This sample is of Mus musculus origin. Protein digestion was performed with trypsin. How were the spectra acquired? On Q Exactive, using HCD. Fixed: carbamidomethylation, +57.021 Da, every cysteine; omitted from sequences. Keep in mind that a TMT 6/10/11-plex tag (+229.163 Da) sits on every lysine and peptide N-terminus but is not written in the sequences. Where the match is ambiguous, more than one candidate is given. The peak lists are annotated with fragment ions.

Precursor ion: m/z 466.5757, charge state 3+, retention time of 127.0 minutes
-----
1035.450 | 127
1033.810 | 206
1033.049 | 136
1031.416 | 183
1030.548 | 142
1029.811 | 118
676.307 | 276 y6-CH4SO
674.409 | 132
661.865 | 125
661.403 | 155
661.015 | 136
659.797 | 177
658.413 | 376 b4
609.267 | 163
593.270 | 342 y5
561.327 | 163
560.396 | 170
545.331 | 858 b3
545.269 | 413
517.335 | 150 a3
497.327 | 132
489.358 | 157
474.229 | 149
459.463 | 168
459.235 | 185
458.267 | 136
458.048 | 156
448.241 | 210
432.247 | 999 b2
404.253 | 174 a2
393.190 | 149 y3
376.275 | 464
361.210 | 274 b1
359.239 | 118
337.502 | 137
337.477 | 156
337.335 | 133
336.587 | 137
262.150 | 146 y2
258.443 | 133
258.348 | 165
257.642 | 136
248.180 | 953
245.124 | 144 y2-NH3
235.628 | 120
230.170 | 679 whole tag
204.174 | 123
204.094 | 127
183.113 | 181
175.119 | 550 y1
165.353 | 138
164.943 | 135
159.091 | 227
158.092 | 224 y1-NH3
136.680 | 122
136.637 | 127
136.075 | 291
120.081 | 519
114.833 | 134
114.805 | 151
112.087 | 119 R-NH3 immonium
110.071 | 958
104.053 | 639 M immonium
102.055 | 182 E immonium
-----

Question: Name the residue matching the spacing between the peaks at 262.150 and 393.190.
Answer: The observed gap, 131.040, agrees with the residue mass of methionine (M), 131.040.

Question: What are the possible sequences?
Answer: MALLM(ox)AEMSR (98%)

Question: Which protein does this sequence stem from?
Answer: Vinculin (Vcl, Q64727), residues 926 to 935.

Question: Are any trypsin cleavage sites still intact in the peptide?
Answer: It has none.